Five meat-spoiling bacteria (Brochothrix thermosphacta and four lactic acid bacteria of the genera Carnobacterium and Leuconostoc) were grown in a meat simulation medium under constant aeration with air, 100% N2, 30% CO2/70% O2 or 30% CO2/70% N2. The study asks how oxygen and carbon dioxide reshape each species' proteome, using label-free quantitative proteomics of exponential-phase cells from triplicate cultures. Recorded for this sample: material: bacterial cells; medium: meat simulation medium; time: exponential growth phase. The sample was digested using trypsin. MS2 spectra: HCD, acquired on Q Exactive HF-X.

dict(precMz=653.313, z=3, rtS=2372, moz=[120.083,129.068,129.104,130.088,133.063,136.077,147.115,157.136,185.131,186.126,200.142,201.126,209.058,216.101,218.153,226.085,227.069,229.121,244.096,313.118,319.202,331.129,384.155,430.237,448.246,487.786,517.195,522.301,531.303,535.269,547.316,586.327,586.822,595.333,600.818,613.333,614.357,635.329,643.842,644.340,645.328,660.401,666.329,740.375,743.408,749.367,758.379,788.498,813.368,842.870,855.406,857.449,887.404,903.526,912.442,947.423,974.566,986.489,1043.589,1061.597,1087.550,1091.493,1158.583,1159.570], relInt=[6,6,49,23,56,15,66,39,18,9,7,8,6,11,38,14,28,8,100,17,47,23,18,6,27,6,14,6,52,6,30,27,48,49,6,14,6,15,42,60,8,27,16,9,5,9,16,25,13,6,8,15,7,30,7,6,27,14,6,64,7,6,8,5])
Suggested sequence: AIADM(ox)KDGEVVM(ox)FENTR [90%]
PTMs: oxidation on M5 and oxidation on M12
Calculated mass: 1956.8921 Da
Intensity explained: 9%
From protein: Phosphoglycerate kinase (pgk, A0A5F0N648)
Identified fragments:
666.33	y5
813.37	y6
912.44	y7
887.40	y15^2+
185.13	b2
947.42	b9
749.37	y6-CH4SO
855.41	y15-CH4SO^2+
157.14	a2
120.08	imm F